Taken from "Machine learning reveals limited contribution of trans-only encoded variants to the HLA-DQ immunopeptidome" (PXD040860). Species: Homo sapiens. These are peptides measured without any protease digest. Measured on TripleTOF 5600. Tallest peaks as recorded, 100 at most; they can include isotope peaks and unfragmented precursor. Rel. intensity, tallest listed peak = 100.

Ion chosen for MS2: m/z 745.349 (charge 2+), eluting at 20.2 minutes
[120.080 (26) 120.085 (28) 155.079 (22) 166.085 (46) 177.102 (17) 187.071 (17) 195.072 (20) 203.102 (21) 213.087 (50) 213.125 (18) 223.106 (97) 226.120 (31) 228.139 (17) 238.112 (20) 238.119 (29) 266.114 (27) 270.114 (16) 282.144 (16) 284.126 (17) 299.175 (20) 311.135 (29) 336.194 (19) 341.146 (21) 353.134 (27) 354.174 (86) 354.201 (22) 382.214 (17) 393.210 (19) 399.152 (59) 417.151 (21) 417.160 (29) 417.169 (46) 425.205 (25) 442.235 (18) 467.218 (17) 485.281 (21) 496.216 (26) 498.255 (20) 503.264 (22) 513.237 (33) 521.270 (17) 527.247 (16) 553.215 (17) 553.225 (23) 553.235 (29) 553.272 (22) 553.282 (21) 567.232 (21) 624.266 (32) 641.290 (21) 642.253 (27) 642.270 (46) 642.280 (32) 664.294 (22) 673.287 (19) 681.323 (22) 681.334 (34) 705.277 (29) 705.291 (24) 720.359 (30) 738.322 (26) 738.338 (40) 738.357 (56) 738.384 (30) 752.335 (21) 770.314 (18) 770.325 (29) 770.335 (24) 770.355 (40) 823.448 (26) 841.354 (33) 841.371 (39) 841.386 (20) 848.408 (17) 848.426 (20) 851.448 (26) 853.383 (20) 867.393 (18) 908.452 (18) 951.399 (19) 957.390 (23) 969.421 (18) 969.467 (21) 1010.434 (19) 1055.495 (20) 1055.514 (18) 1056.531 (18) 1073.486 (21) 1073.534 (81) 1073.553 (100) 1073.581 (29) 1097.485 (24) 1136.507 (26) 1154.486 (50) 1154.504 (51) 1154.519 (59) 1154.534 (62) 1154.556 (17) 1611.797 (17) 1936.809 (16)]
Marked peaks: y1 +F = 166.085, y2 +G = 223.106, y3 +L = 336.194, y4 +G = 393.210, y5 +Q = 521.270, y7 +AQ = 720.359, y8 +Q = 848.426, y11 +PGA = 1073.534, b4 = 417.160, b7 +PGA = 642.270, b8 +Q = 770.335, b9 +A = 841.371, b10 +Q = 969.421, b11 +Q = 1097.485, b12 +G = 1154.504, b2-H2O = 213.087, b3-H2O = 284.126, b4-H2O = 399.152, b6-H2O = 553.225, b7-H2O = 624.266, b8-H2O = 752.335, b10-H2O = 951.399, b12-H2O = 1136.507, a2 = 203.102, int(PGA) = 226.120, int(ADPG) = 341.146, int(PGAQ) = 354.174, int(PGAQAQ) = 553.272, imm(F) = 120.080
Call: ETADPGAQAQQGLGF, probability 99%
PTMs: none
Elemental formula: C63H96N18O24
Calculated mass: 1488.6845 Da
Matched intensity: 35%
Bonds covered: 9 of 14
Organism: Homo sapiens
Precursor neutral mass: 1488.683 Da
Order taken from the database: E1-D4, P5-A7